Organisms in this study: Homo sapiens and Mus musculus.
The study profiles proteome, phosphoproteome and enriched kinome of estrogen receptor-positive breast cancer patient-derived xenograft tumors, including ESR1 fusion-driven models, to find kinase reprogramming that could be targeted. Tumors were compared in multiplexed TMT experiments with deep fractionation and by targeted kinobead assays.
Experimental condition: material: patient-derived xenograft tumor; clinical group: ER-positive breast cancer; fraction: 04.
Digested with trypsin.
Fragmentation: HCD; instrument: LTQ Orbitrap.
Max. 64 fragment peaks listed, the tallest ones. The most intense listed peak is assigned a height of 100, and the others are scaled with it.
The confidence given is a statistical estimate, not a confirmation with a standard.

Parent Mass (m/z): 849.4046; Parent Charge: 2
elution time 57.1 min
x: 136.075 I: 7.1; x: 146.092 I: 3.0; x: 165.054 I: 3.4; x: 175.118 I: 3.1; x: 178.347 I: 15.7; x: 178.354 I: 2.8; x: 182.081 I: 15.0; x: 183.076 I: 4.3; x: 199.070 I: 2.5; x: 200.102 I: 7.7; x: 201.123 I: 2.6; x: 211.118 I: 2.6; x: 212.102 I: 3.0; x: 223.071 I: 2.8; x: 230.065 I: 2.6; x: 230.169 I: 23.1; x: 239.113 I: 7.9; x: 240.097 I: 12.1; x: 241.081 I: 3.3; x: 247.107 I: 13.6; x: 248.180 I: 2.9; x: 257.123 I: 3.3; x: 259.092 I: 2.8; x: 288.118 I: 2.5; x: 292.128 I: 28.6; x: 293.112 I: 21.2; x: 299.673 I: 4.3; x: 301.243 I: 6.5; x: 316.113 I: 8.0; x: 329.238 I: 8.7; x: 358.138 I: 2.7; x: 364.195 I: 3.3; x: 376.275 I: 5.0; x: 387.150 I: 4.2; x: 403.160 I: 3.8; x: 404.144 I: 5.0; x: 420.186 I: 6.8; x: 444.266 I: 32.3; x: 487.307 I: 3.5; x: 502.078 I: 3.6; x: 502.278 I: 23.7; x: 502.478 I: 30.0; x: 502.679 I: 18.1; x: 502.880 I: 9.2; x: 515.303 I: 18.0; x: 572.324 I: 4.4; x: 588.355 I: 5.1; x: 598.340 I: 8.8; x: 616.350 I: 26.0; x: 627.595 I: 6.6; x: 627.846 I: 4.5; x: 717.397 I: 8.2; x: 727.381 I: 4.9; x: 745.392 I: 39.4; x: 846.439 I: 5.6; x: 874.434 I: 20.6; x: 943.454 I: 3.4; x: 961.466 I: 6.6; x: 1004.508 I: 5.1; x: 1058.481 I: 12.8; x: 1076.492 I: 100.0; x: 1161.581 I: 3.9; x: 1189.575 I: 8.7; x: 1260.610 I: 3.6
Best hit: (+229.16)-VDATEESDLAQQY
Confidence: 99%
Chemical formula: C69[13C]4H113N16[15N]O29
Theoretical neutral mass: 1696.7995 Da
Intensity explained: 66%
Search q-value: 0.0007
Termini: one end was not made by the enzyme
Residues whose order the peaks leave open: none
Fragment annotation:
- Y immonium, 136.075
- y1, 182.081
- internal-AQ, 200.102
- cleaved tag, 230.169
- internal-EE-H2O, 241.081
- internal-QQ, 257.123
- internal-EE, 259.092
- internal-DAT, 288.118
- y2-H2O, 292.128
- y2-NH3, 293.112
- a1, 301.243
- b1, 329.238
- y3-H2O, 420.186
- b2, 444.266
- a3, 487.307
- b3, 515.303
- a4, 588.355
- b4-H2O, 598.340
- b4, 616.350
- a5, 717.397
- b5-H2O, 727.381
- b5, 745.392
- a6, 846.439
- b6, 874.434
- b7-H2O, 943.454
- b7, 961.466
- b8-H2O, 1058.481
- b8, 1076.492
- a9, 1161.581
- b9, 1189.575
- b10, 1260.610